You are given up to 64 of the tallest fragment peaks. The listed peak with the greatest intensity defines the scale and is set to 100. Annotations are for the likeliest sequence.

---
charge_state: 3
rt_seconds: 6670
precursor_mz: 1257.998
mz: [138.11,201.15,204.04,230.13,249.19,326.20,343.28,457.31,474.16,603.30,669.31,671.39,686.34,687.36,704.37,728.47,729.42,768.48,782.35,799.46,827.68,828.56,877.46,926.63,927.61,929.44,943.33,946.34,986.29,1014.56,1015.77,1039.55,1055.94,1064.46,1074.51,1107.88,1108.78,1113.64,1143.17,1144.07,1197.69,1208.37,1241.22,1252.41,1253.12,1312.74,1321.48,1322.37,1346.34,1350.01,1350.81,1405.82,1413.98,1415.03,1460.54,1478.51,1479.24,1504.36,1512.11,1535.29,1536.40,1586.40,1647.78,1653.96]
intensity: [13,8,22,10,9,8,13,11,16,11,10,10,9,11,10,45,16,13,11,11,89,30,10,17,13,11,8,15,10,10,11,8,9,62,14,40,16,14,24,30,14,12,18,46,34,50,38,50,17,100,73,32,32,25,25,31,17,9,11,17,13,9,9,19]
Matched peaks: 1350.01: y25²⁺, 827.68: y8, 1064.46: y19²⁺, 1252.41: precursor-H2O³⁺, 728.47: y7, 1107.88: y20²⁺, 1321.48: y24²⁺, 1413.98: y26²⁺, 1478.51: y27²⁺, 828.56: y8 M+1, 1144.07: y31³⁺, 1143.17: y21²⁺, 1653.96: y15, 1535.29: y28²⁺, 926.63: y9, 474.16: b4, 729.42: y7 M+1, 946.34: b8, 1074.51: b9, 1113.64: b10-H2O, 343.28: b3, 799.46: b7-H2O or y22-H2O³⁺, 457.31: b4-NH3, 1015.77: y18²⁺, 687.36: b6-NH3, 603.30: b5, 704.37: b6, 230.13: b2, 986.29: y27³⁺, 686.34: b6-H2O, 326.20: b3-NH3, 201.15: y2-NH3, 1039.55: y10
Hits:
* QTIMETLEQGPMQASPNYVPIFKEIVVPSLNVAK [high, 99%]
PTMs: none
Monoisotopic mass: 3770.9627 Da
Protein: Exocyst complex component 3 (Exoc3, Q6KAR6)
Location: 719-752
Taxon: Mus musculus
Precursor neutral mass: 3770.972 Da

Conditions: The sample derives from Mus musculus. The study seeks binding partners of the synaptic protein CTNND2 (delta-catenin) in developing synapses. Synaptic membrane fractions from postnatal day 15 mouse brains were immunoprecipitated with an anti-CTNND2 antibody or control rabbit IgG, and the bound proteins were identified by LC-MS/MS. Enzyme used for proteolysis: trypsin. MS2 spectra: HCD, acquired on Orbitrap Fusion. Fragments were measured at unit resolution, so match them within 0.5 m/z.